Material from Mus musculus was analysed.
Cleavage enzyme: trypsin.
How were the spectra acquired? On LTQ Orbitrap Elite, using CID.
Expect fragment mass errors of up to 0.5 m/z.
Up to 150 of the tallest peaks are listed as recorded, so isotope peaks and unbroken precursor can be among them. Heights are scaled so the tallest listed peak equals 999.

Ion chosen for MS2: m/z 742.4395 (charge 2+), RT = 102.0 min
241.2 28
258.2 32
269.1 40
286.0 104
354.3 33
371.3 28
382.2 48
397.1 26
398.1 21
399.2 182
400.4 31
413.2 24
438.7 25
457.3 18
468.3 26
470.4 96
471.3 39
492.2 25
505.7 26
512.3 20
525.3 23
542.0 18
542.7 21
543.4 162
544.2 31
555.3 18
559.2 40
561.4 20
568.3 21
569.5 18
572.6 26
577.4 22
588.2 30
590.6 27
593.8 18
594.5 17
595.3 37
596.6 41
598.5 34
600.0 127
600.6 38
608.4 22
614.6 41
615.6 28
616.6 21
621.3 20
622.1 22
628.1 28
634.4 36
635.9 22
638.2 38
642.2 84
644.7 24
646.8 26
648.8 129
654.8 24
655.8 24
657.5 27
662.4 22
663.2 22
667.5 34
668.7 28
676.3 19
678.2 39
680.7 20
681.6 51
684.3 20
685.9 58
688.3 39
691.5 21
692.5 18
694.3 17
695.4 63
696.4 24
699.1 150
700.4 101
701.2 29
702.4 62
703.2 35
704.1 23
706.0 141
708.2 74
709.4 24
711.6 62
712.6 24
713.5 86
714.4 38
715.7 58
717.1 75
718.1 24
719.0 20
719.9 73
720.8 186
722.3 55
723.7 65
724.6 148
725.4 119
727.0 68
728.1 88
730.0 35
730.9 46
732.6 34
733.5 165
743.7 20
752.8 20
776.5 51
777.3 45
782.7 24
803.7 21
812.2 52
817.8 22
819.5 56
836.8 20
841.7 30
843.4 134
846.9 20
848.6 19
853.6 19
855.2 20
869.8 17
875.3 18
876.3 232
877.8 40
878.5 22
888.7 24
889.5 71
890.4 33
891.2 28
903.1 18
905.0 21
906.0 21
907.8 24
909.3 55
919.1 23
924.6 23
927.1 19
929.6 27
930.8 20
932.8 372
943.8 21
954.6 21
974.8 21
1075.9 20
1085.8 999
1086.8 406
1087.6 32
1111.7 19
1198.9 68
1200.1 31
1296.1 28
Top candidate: (+57.02)-MPIPVIQAFGILK [70%] / M(+57.02)PIPVIQAFGILK [15%]
Too few site-determining ions to place the modification firmly.
From protein: Fumarate hydratase, mitochondrial (Fh, P97807)
Organism: Mus musculus
Neutral mass: 1482.864 Da
Labelled peaks (top candidate): a2 (258.2), b2 (286.0), a3 (371.3), b3 (399.2), a4 (468.3), y10^2+ (543.4), b5 (595.3), y11^2+ (600.0), precursor-H2O^2+ (733.5), y7 (776.5), y10 (1085.8), y10 M+1 (1086.8)